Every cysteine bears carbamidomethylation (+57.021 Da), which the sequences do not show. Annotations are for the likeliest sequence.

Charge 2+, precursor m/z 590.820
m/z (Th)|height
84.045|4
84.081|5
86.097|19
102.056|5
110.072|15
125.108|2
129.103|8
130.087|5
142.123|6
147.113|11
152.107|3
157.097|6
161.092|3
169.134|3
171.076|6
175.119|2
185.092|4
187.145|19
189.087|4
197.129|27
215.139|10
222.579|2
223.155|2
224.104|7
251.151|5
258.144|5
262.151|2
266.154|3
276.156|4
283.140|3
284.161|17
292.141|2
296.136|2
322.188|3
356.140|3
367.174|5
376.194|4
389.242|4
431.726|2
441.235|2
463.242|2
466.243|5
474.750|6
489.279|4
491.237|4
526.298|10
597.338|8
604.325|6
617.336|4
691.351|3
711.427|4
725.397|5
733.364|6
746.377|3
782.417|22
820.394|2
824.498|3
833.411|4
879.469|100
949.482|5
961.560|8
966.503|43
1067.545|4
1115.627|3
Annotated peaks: y1 +K at 147.113 | y2 +E at 276.156 | y3 +L at 389.242 | y4 +H at 526.298 | y5 +A at 597.338 | y6 +Q at 725.397 | y7 +G at 782.417 | y8 +P at 879.469 | y9 +S at 966.503 | y10 +T at 1067.545 | b2 +LT at 215.139 | y1-H2O at 129.103 | y1-NH3 at 130.087 | y2-H2O at 258.144 | y8-NH3++ at 431.726 | y9-NH3 at 949.482 | y9-H2O++ at 474.750 | b2-H2O at 197.129 | b3-H2O at 284.161 | a2 at 187.145 | internal SP-CO at 157.097 | internal TS-CO at 161.092 | internal TS-H2O at 171.076 | internal SP at 185.092 | internal TS at 189.087 | internal HL-CO at 223.155 | internal HL at 251.151 | internal PGQ at 283.140 | internal AHL at 322.188 | internal PGQAH at 491.237 | internal PGQAHL at 604.325 | immonium E-H2O at 84.045 | immonium K-NH3 at 84.081 | immonium L/I at 86.097 | immonium E at 102.056 | immonium H at 110.072
Candidate: LTSPGQAHLEK
Confidence: very strong
Formula: C51H85N15O17
Theoretical neutral mass: 1179.6248 Da
Share of listed intensity explained: 80%
Cleavages seen: 10 of 10
Protein match: Nucleoside diphosphate kinase (SMACR_04392, A0A8S8ZKY4)
Neutral mass: 1179.625 Da

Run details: The sample was sourced from Sordaria macrospora. Experimental condition: material: mycelium; medium: Sordaria Westergaard's medium with 50 nM biotin and 40 mg/L arginine; time: 4 days growth; treatment: biotin boost 10 µM, 30 min; extract: biotin affinity purification (Strep-Tactin). The protease used was trypsin. Measurements were performed with Q Exactive HF as the instrument. Peaks come from MaxQuant's processed lists, in which most multiply charged fragments are given as 1+.